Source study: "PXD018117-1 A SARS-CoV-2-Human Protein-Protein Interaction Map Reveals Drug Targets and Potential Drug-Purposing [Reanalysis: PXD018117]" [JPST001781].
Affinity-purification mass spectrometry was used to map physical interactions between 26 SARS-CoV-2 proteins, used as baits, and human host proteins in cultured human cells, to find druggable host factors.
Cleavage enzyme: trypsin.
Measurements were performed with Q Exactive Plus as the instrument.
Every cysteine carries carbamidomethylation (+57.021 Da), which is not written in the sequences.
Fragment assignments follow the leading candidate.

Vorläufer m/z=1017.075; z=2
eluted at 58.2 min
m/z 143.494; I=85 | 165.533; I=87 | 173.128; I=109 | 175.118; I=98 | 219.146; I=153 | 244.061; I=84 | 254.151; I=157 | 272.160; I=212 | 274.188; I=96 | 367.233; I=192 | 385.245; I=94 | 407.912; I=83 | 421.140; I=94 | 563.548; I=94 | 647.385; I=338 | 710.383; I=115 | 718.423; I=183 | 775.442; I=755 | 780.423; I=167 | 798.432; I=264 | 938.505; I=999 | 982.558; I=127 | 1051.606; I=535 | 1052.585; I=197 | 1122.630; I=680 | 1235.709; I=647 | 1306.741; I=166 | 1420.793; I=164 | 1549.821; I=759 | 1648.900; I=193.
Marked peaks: 938.505 -> y8, 1549.821 -> y14, 775.442 -> y7, 1122.630 -> y10, 1235.709 -> y11, 647.385 -> y5, 798.432 -> b8, 272.160 -> b3, 1648.900 -> y15, 367.233 -> b4-H2O, 718.423 -> y6, 780.423 -> b8-H2O, 1306.741 -> y12, 1420.793 -> y13, 254.151 -> b3-H2O, 982.558 -> b10, 175.118 -> y1, 274.188 -> y2, 385.245 -> b4
Hits:
1) AISIVENALAIYGAPIYVR | very high
Calculated monoisotopic mass: 2032.1357 Da
Intensity explained: 79%
Cleavages seen: 14 of 18
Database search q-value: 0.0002